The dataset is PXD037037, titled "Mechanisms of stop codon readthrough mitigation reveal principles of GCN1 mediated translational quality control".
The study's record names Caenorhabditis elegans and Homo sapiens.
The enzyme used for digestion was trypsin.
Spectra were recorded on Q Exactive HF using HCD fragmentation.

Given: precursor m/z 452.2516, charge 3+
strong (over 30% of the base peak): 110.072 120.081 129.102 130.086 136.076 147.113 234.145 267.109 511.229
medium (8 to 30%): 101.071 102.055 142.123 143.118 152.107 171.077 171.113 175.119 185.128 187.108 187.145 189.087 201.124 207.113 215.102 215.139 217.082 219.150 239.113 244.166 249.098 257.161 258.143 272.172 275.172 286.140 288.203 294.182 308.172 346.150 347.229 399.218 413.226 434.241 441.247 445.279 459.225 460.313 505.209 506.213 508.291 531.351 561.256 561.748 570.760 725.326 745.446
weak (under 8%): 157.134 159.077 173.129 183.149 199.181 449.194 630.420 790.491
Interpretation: HEPFVDVALLSK
Posterior probability: 99%
Mods: none
Theoretical neutral mass: 1353.7293 Da
Explained intensity: 62%
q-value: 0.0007
Neutral mass: 1353.733 Da
Residues the ladder does not order: H1-E2, P3-F4
Labelled peaks:
  147.113 y1
  234.145 y2
  347.229 y3
  460.313 y4
  531.351 y5
  630.420 y6
  745.446 y7
  267.109 b2
  511.229 b4
  725.326 b6
  129.102 y1-H2O
  130.086 y1-NH3
  249.098 b2-H2O
  346.150 b3-H2O
  239.113 a2
  143.118 internal VA-CO
  157.134 internal AL-CO
  171.113 internal VA
  173.129 internal LS-CO
  185.128 internal AL
  187.108 internal VD-CO
  201.124 internal LS
  215.102 internal VD
  286.140 internal DVA
  459.225 internal PFVD
  102.055 imm(E)
  110.072 imm(H)
  120.081 imm(F)